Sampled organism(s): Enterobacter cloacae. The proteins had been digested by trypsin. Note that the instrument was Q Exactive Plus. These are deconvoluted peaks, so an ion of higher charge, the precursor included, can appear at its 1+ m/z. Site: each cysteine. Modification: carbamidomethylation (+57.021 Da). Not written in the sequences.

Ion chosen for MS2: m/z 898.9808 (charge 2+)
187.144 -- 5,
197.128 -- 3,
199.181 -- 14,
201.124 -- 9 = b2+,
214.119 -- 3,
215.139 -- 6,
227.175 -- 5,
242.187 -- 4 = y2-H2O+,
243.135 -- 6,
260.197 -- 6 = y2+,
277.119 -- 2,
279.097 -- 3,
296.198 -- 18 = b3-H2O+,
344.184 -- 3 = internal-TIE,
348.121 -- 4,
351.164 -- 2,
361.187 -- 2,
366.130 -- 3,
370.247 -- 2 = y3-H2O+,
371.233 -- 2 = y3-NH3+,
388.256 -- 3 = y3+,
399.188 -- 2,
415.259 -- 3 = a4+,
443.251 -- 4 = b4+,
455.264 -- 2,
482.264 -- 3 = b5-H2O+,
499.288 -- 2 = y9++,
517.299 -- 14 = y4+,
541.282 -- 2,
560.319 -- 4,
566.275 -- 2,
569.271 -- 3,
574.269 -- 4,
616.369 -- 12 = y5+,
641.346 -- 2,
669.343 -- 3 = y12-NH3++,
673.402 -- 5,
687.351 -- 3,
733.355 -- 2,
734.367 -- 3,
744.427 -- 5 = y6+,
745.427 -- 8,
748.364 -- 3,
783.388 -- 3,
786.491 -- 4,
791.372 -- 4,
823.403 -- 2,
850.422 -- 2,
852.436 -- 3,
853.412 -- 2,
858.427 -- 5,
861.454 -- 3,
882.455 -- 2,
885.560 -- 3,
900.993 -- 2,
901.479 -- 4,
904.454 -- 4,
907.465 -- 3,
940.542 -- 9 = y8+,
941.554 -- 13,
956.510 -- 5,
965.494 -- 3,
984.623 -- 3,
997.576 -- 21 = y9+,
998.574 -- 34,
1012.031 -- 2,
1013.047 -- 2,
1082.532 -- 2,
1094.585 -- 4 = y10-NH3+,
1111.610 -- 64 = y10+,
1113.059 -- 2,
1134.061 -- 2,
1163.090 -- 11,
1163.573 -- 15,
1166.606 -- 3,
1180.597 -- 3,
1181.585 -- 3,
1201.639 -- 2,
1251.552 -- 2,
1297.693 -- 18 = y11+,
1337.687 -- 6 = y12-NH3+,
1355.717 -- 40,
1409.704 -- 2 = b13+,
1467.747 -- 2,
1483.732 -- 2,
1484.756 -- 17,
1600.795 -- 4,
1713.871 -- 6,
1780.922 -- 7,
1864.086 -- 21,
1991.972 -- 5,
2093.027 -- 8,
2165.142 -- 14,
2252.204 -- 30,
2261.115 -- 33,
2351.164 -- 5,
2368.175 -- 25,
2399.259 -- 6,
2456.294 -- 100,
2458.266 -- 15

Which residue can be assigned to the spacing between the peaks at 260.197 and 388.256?
Taking the difference yields 128.059, in agreement with glutamine (Q), residue mass 128.059.

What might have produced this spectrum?
#1 VTIEGWNGPVQVEQIK, 99%

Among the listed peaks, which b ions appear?
b2, b4 and b13.